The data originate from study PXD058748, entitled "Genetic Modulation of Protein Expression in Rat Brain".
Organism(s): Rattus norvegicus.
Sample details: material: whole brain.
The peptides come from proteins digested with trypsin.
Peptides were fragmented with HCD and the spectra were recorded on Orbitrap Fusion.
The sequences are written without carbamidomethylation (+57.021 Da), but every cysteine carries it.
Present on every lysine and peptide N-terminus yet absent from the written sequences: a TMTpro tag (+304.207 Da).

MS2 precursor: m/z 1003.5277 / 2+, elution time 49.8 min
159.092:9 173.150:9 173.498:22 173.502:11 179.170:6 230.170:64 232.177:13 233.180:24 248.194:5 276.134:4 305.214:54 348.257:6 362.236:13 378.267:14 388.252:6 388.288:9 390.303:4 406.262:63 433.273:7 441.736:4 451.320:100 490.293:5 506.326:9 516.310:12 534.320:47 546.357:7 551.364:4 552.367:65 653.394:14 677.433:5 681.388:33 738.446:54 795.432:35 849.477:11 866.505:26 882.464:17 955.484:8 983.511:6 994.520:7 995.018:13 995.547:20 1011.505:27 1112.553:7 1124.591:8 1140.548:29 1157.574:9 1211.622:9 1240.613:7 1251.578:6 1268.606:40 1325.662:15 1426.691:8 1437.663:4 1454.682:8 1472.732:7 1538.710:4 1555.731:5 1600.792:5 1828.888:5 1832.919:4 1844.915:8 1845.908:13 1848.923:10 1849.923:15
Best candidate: TQFNSEEQWTK
Est. probability: 0.99
Next best: n/a
PTMs: only the fixed ones
Backbone bonds with an ion: 10 of 10
Stretches of unproven order: none
Fragment ions: 451.320 = y(1), 552.367 = y(2), 738.446 = y(3), 866.505 = y(4), 995.547 = y(5), 1124.591 = y(6), 1211.622 = y(7), 1325.662 = y(8), 1472.732 = y(9), 1600.792 = y(10), 406.262 = b(1), 534.320 = b(2), 681.388 = b(3), 795.432 = b(4), 882.464 = b(5), 1011.505 = b(6), 1140.548 = b(7), 1268.606 = b(8), 1454.682 = b(9), 1555.731 = b(10), 849.477 = y(4)-NH3, 516.310 = b(2)-H2O, 1251.578 = b(8)-NH3, 1437.663 = b(9)-NH3, 1538.710 = b(10)-NH3, 378.267 = a(1), 506.326 = a(2), 653.394 = a(3), 983.511 = a(6), 1112.553 = a(7), 1240.613 = a(8), 1426.691 = a(9), 994.520 = parent-H2O++, 995.018 = parent-NH3++, 276.134 = int QF, 159.092 = immonium W, 305.214 = tag ion